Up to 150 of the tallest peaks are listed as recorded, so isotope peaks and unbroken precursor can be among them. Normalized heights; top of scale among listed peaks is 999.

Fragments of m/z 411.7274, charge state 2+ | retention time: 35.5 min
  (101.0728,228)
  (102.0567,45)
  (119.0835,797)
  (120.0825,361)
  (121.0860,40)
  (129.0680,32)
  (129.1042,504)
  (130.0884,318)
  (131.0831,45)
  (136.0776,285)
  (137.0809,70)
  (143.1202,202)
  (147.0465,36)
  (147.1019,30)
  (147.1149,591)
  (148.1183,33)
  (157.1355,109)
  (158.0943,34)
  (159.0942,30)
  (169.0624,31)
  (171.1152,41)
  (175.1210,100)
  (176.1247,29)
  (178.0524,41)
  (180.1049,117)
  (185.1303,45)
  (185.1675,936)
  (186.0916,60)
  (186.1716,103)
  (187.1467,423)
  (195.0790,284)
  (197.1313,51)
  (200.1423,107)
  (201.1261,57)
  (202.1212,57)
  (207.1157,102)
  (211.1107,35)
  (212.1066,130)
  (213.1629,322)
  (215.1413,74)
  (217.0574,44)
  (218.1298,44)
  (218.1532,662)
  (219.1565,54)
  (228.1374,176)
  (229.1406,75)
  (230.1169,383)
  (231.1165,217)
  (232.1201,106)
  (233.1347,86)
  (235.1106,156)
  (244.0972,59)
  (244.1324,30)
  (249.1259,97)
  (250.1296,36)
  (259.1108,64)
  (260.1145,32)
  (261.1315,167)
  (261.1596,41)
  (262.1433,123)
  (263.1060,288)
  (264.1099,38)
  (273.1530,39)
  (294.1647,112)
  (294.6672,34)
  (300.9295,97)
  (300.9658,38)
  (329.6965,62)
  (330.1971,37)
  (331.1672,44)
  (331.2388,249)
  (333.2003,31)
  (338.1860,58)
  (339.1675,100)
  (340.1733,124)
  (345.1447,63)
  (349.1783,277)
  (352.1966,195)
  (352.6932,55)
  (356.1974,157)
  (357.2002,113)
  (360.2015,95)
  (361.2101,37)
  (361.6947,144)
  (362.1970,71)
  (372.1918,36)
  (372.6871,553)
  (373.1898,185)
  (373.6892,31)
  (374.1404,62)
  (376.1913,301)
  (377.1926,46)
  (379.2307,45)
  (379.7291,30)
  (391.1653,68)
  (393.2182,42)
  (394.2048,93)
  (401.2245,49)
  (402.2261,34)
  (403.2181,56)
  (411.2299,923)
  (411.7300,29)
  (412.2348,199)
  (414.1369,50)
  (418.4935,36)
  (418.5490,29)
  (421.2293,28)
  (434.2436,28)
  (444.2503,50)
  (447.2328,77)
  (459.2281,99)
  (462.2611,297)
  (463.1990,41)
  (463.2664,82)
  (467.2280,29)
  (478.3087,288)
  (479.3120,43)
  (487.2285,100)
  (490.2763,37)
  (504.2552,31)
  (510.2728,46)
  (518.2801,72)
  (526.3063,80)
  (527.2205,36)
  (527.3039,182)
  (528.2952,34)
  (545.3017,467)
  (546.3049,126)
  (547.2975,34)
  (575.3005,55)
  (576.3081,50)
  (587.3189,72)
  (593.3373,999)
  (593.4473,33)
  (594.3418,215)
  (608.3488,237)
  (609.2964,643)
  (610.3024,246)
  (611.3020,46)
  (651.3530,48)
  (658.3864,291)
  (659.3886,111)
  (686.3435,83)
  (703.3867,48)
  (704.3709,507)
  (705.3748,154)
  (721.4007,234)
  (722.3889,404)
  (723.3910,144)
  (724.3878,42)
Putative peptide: TQDFLAK
P(correct): 99%
Mods: none
Chemical formula: C37H59N9O12
Calculated monoisotopic mass: 821.4283 Da
Matched intensity: 33%
From protein: Amino acid ABC transporter ATP-binding protein (RAK27_05965, A0AAW9K379)
Organism: Carnobacterium maltaromaticum
Peak identities: y1+ 147.1149 | y2+ 218.1532 | y3+ 331.2388 | y4+ 478.3087 | y5+ 593.3373 | y6+ 721.4007 | b2+ 230.1169 | b3+ 345.1447 | y1-H2O+ 129.1042 | y1-NH3+ 130.0884 | y2-H2O+ 200.1423 | y2-NH3+ 201.1261 | y6-H2O+ 703.3867 | y6-NH3+ 704.3709 | y6-H2O++ 352.1966 | y6-NH3++ 352.6932 | b2-H2O+ 212.1066 | a2+ 202.1212 | p-NH3++ 403.2181 | p++ 411.7300 | internal-DFL 376.1913 | internal-QDF 391.1653 | internal-DFLA 447.2328 | internal-QDFL 504.2552 | imm. Q 101.0728 | imm. F 120.0825 | imm. F iso1 121.0860 | y1+ iso1 148.1183 | y2+ iso1 219.1565 | internal-DFL iso1 377.1926 | y4+ iso1 479.3120 | y5+ iso1 594.3418 | y6-NH3+ iso1 705.3748
Looks chimeric with: VLM[Oxidation]LSDK [z=2] - b2+ 213.1629 | y2+ 262.1433 | y3+ 349.1783 | b3+ 360.2015 | y4+ 462.2611 | y5+ 609.2964 | y6+ 722.3889

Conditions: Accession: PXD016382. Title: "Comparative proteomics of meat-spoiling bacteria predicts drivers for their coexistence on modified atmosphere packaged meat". The sample: material: bacterial cells; medium: meat simulation medium; time: exponential growth phase. The digesting enzyme was trypsin. Instrument and fragmentation method: Q Exactive HF-X, HCD.